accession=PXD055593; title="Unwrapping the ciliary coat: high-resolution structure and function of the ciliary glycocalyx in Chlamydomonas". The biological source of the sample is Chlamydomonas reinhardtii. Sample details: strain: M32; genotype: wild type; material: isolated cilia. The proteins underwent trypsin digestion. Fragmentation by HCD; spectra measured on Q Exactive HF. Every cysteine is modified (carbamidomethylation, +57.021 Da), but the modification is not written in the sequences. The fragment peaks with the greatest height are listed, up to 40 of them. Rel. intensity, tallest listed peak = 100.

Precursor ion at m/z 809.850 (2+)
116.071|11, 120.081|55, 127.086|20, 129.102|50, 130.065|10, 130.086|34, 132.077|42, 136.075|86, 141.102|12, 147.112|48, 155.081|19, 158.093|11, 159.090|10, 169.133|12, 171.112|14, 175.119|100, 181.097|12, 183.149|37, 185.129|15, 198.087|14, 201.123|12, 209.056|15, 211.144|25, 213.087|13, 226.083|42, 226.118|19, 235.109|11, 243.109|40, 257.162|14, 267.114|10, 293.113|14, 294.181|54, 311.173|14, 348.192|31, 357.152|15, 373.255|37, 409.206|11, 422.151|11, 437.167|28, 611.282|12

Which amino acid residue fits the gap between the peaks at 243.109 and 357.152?
Observed 114.043, residue mass 114.043, matched to asparagine (N).

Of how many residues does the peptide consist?
Its length is 13 residues.

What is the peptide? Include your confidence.
- NQNMYEEVAMDFK (confidence 99%)

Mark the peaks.
- 147.112: y1
- 294.181: y2
- 409.206: y3
- 611.282: y5
- 243.109: b2
- 357.152: b3
- 129.102: y1-H2O
- 130.086: y1-NH3
- 226.083: b2-NH3
- 422.151: int YEE
- 120.081: Imm-F
- 136.075: Imm-Y

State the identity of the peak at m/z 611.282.
The peak at m/z 611.282 comes from y5, that is, the last 5 residues (AMDFK), charge 1+.

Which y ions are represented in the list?
y1, y2, y3 and y5.

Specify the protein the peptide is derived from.
Dynein, 78 kDa intermediate chain, flagellar outer arm (ODA9, Q39578), residues 268 to 280; the same sequence is also encoded elsewhere (other genes: 1).